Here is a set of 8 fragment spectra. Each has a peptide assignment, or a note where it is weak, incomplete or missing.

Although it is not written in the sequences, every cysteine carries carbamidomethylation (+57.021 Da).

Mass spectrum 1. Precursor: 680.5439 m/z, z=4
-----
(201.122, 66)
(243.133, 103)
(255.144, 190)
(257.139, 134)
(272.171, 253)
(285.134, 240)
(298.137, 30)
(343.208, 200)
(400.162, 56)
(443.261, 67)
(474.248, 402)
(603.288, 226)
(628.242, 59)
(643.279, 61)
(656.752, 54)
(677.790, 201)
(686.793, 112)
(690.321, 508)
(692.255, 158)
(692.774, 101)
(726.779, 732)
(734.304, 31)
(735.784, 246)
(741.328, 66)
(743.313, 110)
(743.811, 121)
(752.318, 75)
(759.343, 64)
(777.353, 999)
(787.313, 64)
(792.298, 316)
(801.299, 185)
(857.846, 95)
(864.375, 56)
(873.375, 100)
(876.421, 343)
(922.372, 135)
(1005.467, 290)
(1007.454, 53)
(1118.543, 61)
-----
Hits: {"HFDSTGRSS(ph)AEGASMIEVSSEMAPR": 0.30, "HFDS(ph)TGRSSAEGASMIEVSSEMAPR": 0.30, "HFDSTGRS(ph)SAEGASMIEVSSEMAPR": 0.25, "HFDST(ph)GRSSAEGASMIEVSSEMAPR": 0.10}
The doubt is over which residue is modified.
Neutral mass: 2718.146 Da
Fragment matches (best match):
mz,ion
777.353,y7
726.779,b14-H2O²⁺
690.321,y6
474.248,y4
876.421,y8
792.298,b15-H2O²⁺
1005.467,y9
272.171,y2
735.784,b14²⁺
285.134,b2
603.288,y5
343.208,y3
255.144,y2-NH3
801.299,b15²⁺
922.372,b17²⁺
257.139,a2
686.793,b14-H3PO4²⁺
243.133,int IE
873.375,b17-H3PO4²⁺
857.846,b16²⁺
752.318,b15-H3PO4²⁺
759.343,y7-H2O
1118.543,y10
643.279,b13-H3PO4²⁺
628.242,b11²⁺
400.162,b3
656.752,b12²⁺

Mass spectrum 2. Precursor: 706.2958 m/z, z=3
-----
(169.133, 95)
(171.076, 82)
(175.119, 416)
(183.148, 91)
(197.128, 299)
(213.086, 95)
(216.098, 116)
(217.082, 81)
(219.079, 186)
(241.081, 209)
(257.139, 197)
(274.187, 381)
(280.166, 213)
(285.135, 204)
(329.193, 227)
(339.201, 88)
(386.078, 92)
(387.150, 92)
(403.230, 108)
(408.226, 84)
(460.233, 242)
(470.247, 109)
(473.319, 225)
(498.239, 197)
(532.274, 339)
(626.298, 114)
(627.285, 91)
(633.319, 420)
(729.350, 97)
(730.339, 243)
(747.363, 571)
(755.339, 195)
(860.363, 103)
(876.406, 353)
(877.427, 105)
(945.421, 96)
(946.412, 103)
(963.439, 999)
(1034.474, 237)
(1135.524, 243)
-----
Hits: {"SMS(ph)PIQEETASENTEEVR": 0.95}
Modifications: phosphorylation on S3 | Calculated mass: 2115.8668 Da | Neutral mass: 2115.866 Da
Fragment matches:
mz,ion
963.439,y8
747.363,y6
633.319,y5
175.119,y1
274.187,y2
876.406,y7
532.274,y4
730.339,y6-NH3
1135.524,y10
1034.474,y9
498.239,b5-H3PO4
755.339,b7-H3PO4
219.079,b2
216.098,int NT
626.298,b6-H3PO4
403.230,y3
946.412,y8-NH3
729.350,y6-H2O
945.421,y8-H2O
386.078,b3
387.150,int QEE
339.201,int PIQ
217.082,int SE

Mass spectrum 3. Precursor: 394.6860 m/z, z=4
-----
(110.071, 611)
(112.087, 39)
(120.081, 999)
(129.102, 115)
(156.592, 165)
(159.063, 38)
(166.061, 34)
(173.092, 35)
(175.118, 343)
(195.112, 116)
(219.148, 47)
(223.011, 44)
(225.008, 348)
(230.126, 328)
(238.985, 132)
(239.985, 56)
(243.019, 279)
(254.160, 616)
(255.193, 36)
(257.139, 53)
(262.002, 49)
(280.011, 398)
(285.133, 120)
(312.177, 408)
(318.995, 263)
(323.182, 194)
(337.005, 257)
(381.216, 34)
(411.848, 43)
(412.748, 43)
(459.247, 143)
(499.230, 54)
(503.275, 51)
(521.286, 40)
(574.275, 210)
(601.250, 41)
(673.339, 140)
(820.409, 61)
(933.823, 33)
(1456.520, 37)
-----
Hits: {"RPS(ph)PTHFVDFHR": 0.98}
Modifications: phosphorylation on S3 | Calculated mass: 1574.7144 Da | Neutral mass: 1574.715 Da
Fragment matches:
mz,ion
120.081,F immonium
254.160,b2
110.071,H immonium
312.177,y2
175.118,y1
230.126,y3²⁺
574.275,y4
323.182,b3-H3PO4
156.592,y2²⁺
459.247,y3
673.339,y5
285.133,int HF
820.409,y6
499.230,int HFVD
257.139,int HF-CO
601.250,b5-H2O
521.286,b5-H3PO4
112.087,R-NH3 immonium

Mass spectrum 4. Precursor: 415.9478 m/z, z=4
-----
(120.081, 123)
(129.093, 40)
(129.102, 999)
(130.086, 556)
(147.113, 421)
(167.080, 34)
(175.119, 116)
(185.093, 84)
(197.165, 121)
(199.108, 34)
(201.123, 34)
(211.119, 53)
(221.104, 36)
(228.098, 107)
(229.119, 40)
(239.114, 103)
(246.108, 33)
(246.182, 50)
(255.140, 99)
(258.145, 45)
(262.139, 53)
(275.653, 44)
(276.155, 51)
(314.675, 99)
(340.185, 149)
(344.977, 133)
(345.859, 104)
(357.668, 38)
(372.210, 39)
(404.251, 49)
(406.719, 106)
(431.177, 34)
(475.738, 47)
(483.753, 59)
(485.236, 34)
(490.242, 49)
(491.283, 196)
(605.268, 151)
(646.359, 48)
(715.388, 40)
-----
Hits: {"KIDTHSS(ph)PSHSSAVK": 0.70, "KIDTHS(ph)SPSHSSAVK": 0.20}
The doubt is over which residue is modified.
Neutral mass: 1659.762 Da
Fragment matches (best match):
mz,ion
129.102,y1-H2O
130.086,y1-NH3
147.113,y1
491.283,y5
340.185,b3-NH3
228.098,int SSA-H2O
406.719,y8²⁺
314.675,y6²⁺
246.182,y2
404.251,y4
258.145,int SAV
246.108,int SSA

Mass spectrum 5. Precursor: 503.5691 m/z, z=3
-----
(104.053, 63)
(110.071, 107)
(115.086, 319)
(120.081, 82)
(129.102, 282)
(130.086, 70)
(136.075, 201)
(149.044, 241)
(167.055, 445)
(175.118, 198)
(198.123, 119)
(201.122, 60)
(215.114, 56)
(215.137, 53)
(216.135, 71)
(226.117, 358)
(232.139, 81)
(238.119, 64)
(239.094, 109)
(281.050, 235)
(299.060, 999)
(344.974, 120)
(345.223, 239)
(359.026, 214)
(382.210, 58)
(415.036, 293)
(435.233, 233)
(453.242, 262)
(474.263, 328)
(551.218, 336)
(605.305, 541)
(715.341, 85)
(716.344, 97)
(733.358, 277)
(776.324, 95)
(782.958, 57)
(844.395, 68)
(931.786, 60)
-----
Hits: {"KSS(ph)PAPQQMELGR": 0.90, "KS(ph)SPAPQQMELGR": 0.10}
The doubt is over which residue is modified.
Modifications: phosphorylation on S3 | Calculated mass: 1507.6854 Da | Neutral mass: 1507.685 Da
Fragment matches (best match):
mz,ion
605.305,y5
551.218,b5
474.263,y4
733.358,y6
453.242,b5-H3PO4
345.223,y3
175.118,y1
198.123,b2-H2O
716.344,y6-NH3
776.324,b7
715.341,y6-H2O
232.139,y2
216.135,b2
844.395,y7-NH3
104.053,M immonium
382.210,b4-H3PO4
215.114,y2-NH3

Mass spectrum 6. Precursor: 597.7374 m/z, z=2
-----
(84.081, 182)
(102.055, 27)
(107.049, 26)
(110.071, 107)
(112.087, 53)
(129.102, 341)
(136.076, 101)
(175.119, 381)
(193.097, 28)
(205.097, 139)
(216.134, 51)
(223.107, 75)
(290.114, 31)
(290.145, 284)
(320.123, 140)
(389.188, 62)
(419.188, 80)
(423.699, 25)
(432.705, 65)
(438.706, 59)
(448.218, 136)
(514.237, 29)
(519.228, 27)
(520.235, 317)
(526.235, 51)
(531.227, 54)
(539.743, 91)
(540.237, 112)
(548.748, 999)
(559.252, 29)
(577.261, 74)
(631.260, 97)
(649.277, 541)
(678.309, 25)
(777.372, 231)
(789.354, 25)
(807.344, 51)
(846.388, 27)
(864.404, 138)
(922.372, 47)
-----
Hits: {"S(ph)YSKETEDR": 0.99}
Modifications: phosphorylation on S1 | Calculated mass: 1193.4602 Da | Neutral mass: 1193.460 Da
Fragment matches:
mz,ion
548.748,parent-H3PO4²⁺
649.277,y5
175.119,y1
520.235,y4
290.145,y2
777.372,y6
84.081,K-NH3 immonium
320.123,b3-H3PO4
864.404,y7
448.218,b4-H3PO4
136.076,Y immonium
419.188,y3
577.261,b5-H3PO4
432.705,y7²⁺
389.188,y6²⁺
112.087,R-NH3 immonium
807.344,b7-H3PO4
216.134,int SK
922.372,b8-H3PO4
514.237,y8²⁺
846.388,y7-H2O
102.055,E immonium
423.699,y7-H2O²⁺
678.309,b6-H3PO4

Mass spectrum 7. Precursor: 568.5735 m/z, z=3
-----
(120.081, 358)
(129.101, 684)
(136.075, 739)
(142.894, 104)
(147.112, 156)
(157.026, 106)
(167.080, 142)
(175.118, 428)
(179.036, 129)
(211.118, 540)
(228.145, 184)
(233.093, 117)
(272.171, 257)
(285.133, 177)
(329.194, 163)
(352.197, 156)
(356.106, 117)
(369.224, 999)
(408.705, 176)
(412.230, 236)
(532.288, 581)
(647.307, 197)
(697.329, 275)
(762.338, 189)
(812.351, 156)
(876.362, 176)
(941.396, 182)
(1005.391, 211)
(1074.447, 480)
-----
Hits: {"ARPSTDS(ph)FDDYPPR": 0.50, "ARPST(ph)DSFDDYPPR": 0.35, "ARPS(ph)TDSFDDYPPR": 0.10}
The doubt is over which residue is modified.
Neutral mass: 1702.699 Da
Fragment matches (best match):
mz,ion
369.224,y3
136.075,Y immonium
532.288,y4
211.118,b2-NH3
1074.447,b10-H3PO4
175.118,y1
120.081,F immonium
697.329,b7-H3PO4
272.171,y2
412.230,b4
647.307,y5
762.338,y6
228.145,b2
352.197,y3-NH3

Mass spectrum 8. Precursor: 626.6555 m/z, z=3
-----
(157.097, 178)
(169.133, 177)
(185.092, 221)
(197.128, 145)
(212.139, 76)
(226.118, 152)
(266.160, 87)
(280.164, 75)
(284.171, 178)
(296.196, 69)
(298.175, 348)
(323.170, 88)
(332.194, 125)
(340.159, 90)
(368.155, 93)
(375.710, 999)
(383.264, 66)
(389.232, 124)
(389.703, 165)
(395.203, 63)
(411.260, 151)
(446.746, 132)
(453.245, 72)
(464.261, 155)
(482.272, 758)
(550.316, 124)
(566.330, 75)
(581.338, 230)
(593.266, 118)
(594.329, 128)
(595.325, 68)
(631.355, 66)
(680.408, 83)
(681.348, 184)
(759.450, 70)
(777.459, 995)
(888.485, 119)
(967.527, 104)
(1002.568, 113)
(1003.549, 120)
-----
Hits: {"SPLLSGGS(ph)PPQPVVPTHK": 0.85, "SPLLS(ph)GGSPPQPVVPTHK": 0.15}
The doubt is over which residue is modified.
Modifications: phosphorylation on S8 | Calculated mass: 1876.9448 Da | Neutral mass: 1876.945 Da
Fragment matches (best match):
mz,ion
777.459,y7
482.272,y4
298.175,b3
581.338,y5
185.092,b2
681.348,b8-H3PO4
157.097,a2
284.171,y2
169.133,int PV-CO
464.261,y4-H2O
226.118,int PQ
411.260,b4
197.128,int PV
594.329,b7-H2O
332.194,y6-NH3²⁺
550.316,y10²⁺
389.232,y7²⁺
888.485,y8-NH3
1002.568,y9
323.170,int PPQ
266.160,y2-H2O
680.408,y6
280.164,b3-H2O
759.450,y7-H2O
296.196,int PVV
595.325,b7-H2O isotope
631.355,int PVVPTH
383.264,a4

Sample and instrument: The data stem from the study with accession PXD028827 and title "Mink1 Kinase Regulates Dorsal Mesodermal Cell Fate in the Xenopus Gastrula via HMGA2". The sample analysed here came from Xenopus tropicalis. Uninjected control and mink1 CRISPR (crispant) embryos were collected at gastrula stages 10, 11.5 and 12 (stage 12 crispants split into phenotypic and normal-looking embryos) for proteomics to find mink1 targets, each sample analysed as an enriched fraction and its flow-through. Mass spectrometer: LTQ Orbitrap Elite.